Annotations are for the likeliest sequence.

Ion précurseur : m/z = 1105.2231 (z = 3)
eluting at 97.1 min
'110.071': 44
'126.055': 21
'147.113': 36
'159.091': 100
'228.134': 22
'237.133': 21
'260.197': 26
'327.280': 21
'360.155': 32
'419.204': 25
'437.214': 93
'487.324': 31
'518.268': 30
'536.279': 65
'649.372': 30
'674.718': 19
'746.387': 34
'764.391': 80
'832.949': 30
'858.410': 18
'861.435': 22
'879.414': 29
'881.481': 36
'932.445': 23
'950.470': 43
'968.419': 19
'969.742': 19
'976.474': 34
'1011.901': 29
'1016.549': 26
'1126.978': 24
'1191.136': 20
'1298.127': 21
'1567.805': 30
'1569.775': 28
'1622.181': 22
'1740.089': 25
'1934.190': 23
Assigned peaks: 147.11 y1 +K | 260.20 y2 +L | 487.32 y4 +NL | 1016.55 y8 | 832.95 y14++ | 881.48 y15++ +P | 437.21 b4 | 536.28 b5 +V | 649.37 b6 +L | 764.39 b7 +D | 950.47 b8 +W | 419.20 b4-H2O | 518.27 b5-H2O | 746.39 b7-H2O | 228.13 internal LN | 237.13 internal HV | 360.16 internal PFD | 110.07 imm. H | 159.09 imm. W
Proposed sequence: EGIHVLDWPFDDGAPPPNQIVDDWLNLLK [0.90]
Modifications: none
Molecular formula: C154H225N37O45
Theoretical neutral mass: 3312.6455 Da
Intensity explained: 64%
Cleavages seen: 11 of 28
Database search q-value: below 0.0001
Source protein: Protein tyrosine phosphatase type IVA 2 (Ptp4a2, O70274)
Position in protein: 58-86
Order taken from the database: E1-H4, P9-A14, P16-V21, D22-L25, N26-L27

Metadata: Sampled organism(s): Mus musculus. The sample: strain: C57BL/6J; material: hippocampus; time: 7 days after status epilepticus induction. The protease used was trypsin. The experiment used Q Exactive as its mass spectrometer.